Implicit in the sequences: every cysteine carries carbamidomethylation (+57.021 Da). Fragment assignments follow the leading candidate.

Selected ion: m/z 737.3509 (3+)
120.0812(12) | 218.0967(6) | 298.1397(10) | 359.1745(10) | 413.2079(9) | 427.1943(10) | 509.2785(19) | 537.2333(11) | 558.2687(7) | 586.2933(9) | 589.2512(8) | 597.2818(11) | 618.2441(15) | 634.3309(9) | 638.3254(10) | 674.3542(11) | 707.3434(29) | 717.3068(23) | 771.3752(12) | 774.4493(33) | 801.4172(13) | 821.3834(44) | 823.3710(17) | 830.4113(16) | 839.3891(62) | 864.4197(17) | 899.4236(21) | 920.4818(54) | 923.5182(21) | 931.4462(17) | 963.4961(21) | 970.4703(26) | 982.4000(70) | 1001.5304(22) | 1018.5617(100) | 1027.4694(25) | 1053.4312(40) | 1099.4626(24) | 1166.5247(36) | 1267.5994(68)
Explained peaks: 537.2333 [y4]; 707.3434 [y6 +GI]; 982.4000 [y8 +CD]; 1053.4312 [y9 +A]; 1166.5247 [y10 +I]; 931.4462 [b8]; 618.2441 [PEDEF internal]; 120.0812 [immonium F]
Proposed peptide: ITPEDEFVIIACDGIW(diox)DGK
Match probability: 35%
Observed mass: 2209.031 Da

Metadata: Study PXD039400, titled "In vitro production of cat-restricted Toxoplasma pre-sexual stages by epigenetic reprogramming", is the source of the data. Organisms in this study: Homo sapiens and Toxoplasma gondii RH. Conditions of this sample: strain: RH AP2XII-1 mAID / AP2XI-2 mAID; material: infected human foreskin fibroblast cells; genotype: AP2XII-1 and AP2XI-2 conditional double knockdown (auxin-inducible degron); treatment: indole-3-acetic acid (AP2 depletion); time: 48 h; medium: DMEM with 10% fetal bovine serum. Digestion enzyme: trypsin. Which instrument? Q Exactive HF.